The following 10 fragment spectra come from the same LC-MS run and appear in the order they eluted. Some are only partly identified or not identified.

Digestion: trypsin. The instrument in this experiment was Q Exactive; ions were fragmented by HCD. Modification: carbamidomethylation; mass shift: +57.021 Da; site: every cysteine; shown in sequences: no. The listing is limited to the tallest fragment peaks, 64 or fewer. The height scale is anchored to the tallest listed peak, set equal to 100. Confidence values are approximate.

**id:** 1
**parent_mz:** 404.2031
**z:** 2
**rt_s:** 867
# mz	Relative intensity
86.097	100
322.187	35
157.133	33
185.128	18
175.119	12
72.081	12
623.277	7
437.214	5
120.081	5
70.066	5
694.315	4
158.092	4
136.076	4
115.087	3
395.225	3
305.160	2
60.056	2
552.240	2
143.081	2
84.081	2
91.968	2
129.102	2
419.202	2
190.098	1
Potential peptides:
1. LAADDFR | confident
Calculated monoisotopic mass: 806.3923 Da
Bonds covered: 6 of 6
Fragment annotation: 86.097 is immonium L/I, 322.187 is y2, 157.133 is a2, 185.128 is b2, 175.119 is y1, 623.277 is y5, 437.214 is y3, 120.081 is immonium F, 694.315 is y6, 158.092 is y1-NH3, 115.087 is int. AA-CO, 305.160 is y2-NH3, 552.240 is y4, 143.081 is int. AA, 419.202 is y3-H2O

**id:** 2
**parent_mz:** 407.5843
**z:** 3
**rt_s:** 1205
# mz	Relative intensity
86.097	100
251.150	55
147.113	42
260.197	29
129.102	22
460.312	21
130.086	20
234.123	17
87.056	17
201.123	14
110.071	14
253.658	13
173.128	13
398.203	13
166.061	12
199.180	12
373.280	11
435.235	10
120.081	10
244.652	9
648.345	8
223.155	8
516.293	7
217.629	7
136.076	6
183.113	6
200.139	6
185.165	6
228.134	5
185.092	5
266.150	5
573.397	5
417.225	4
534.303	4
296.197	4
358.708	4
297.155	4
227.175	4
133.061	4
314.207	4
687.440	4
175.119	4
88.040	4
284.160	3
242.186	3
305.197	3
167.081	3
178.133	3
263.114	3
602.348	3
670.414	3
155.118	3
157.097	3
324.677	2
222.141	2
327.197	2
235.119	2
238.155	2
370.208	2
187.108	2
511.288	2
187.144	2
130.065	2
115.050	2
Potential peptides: unidentified

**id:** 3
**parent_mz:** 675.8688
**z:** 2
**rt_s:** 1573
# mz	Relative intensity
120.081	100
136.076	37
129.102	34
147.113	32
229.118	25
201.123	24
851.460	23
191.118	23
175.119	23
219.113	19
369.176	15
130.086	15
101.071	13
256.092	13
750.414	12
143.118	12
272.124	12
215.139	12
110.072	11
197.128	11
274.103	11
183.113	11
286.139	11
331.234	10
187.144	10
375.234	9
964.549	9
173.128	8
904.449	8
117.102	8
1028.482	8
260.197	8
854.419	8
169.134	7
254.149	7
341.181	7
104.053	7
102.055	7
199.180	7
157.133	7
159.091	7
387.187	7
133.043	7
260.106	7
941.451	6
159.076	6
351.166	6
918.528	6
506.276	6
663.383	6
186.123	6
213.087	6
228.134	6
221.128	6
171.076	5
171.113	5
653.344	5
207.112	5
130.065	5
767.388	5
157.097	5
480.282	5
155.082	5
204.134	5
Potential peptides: no confident match

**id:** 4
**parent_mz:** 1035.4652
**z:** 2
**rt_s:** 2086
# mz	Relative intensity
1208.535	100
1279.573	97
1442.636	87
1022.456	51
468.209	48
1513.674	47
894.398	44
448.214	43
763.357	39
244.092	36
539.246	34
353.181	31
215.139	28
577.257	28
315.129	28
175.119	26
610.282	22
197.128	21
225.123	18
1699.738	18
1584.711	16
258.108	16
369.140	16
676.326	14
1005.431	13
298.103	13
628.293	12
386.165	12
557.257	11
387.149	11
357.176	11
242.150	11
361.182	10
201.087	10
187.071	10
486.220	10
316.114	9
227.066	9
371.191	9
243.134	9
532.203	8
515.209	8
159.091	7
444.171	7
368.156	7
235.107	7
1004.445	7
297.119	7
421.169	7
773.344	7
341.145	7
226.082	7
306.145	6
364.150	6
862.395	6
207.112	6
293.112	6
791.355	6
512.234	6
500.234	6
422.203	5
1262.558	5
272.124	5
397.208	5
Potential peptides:
1. EIQDASYAWQMAVESGER | likely
Fragment annotation: 468.209 is b4-H2O, 1513.674 is y13, 448.214 is y4, 539.246 is b5-H2O, 353.181 is b3-H2O, 215.139 is a2, 577.257 is y5, 315.129 is int. QDA, 175.119 is y1, 225.123 is b2-H2O, 1699.738 is y15, 1584.711 is y14, 676.326 is y6, 557.257 is b5, 357.176 is int. IQD, 361.182 is y3, 486.220 is b4, 371.191 is b3, 243.134 is b2, 159.091 is immonium W

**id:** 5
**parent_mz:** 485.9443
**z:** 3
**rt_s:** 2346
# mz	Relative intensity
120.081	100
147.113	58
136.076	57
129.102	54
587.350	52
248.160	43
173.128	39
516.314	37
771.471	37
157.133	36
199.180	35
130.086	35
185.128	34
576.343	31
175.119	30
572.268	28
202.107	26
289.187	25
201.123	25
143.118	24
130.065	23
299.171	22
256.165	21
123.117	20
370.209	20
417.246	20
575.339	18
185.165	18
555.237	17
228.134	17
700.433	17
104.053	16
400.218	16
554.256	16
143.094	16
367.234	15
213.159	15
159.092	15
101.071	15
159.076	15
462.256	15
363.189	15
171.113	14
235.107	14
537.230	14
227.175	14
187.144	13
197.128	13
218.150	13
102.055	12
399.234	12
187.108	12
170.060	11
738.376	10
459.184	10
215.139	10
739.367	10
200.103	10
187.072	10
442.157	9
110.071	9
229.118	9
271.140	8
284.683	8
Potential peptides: unassigned

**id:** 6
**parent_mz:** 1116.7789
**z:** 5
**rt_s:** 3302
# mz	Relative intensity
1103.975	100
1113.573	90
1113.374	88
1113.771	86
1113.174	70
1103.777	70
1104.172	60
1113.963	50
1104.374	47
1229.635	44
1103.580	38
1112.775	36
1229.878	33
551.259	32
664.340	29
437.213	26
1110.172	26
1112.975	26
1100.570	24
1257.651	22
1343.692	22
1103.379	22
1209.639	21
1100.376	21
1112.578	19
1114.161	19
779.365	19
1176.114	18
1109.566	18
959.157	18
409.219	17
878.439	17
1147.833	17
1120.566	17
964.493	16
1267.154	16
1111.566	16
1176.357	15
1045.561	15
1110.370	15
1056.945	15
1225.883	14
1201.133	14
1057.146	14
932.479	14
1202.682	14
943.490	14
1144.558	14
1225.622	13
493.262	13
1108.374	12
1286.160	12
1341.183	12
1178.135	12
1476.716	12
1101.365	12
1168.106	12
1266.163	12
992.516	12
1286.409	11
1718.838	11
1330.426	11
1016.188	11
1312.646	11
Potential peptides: none found

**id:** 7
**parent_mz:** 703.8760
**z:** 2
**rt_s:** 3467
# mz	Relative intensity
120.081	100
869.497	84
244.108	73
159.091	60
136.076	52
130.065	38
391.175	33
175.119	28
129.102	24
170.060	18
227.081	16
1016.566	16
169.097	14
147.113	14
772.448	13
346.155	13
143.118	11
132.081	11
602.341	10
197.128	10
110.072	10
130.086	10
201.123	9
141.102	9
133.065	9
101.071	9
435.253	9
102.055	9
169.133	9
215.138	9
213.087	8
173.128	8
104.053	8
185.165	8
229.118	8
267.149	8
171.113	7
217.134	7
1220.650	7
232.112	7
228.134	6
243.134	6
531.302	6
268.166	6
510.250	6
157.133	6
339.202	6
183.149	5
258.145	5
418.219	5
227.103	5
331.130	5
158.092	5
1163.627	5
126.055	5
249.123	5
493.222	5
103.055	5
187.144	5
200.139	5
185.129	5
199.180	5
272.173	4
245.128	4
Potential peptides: no reliable match

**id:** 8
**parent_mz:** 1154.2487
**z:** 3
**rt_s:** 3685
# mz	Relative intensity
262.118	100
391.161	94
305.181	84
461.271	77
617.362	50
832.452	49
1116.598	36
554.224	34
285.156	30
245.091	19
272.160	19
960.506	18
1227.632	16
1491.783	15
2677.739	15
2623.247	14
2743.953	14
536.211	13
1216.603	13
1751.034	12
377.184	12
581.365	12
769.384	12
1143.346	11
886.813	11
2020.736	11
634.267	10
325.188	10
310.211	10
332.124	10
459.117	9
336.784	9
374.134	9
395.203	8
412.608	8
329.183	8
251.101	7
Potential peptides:
1. NFEYYSEDPIVTGLIGTAFVQGVQSQGVGVSAK | probable
Calculated monoisotopic mass: 3459.7198 Da
Bonds covered: 9 of 32
Fragment annotation: 262.118 is b2, 391.161 is b3, 305.181 is y3, 461.271 is y5, 617.362 is y7, 832.452 is y9, 1116.598 is y12, 554.224 is b4, 285.156 is int. VQG, 245.091 is b2-NH3, 272.160 is y6-NH3^2, 960.506 is y10, 1227.632 is y13-NH3, 536.211 is b4-H2O, 377.184 is int. GTAF, 581.365 is int. PIVTGL, 310.211 is int. PIV, 374.134 is b3-NH3, 251.101 is int. YS

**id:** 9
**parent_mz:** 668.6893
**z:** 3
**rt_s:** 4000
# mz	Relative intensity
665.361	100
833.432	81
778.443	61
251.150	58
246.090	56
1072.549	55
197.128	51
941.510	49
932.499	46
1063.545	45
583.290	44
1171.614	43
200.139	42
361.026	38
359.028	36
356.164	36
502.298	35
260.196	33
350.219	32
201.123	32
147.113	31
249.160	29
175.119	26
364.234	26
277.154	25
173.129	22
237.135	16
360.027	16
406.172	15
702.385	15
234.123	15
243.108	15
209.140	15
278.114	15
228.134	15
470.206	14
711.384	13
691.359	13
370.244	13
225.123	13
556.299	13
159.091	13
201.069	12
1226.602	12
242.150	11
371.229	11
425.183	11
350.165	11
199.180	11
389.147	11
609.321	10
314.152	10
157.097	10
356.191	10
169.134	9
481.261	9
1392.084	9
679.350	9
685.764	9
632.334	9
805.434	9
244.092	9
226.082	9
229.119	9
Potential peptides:
1. (-17.03)-QLLNIMHVMYLYNQIK | confident
Calculated monoisotopic mass: 2003.0373 Da
Bonds covered: 9 of 15
Fragment annotation: 665.361 is y5, 833.432 is b7, 778.443 is y6, 1072.549 is y8, 197.128 is a2, 941.510 is y7, 932.499 is b8, 1063.545 is b9, 1171.614 is y9, 200.139 is int. LN-CO, 502.298 is y4, 260.196 is y2, 147.113 is y1, 249.160 is int. YL-CO, 277.154 is int. YL, 237.135 is int. HV, 406.172 is int. YNQ, 243.108 is int. NQ, 209.140 is int. HV-CO, 278.114 is int. YN, 228.134 is int. LN, 370.244 is y3-H2O, 225.123 is b2, 1226.602 is b10, 242.150 is int. QI, 371.229 is y3-NH3, 356.191 is int. NQI, 481.261 is int. IMHV, 679.350 is b6-NH3, 805.434 is a7

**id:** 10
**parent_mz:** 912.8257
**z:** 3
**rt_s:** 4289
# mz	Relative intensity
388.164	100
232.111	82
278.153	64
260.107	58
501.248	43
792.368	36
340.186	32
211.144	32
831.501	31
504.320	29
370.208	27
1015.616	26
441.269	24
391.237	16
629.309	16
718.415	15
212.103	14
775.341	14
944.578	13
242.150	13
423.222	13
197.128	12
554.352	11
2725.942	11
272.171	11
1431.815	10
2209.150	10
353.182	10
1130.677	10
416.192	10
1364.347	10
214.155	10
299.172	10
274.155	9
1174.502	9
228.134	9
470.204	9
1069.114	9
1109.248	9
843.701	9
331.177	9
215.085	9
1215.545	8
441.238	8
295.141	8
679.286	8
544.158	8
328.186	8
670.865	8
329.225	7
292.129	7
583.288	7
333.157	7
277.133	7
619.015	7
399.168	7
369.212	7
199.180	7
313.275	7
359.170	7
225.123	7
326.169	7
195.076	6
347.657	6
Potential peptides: unidentified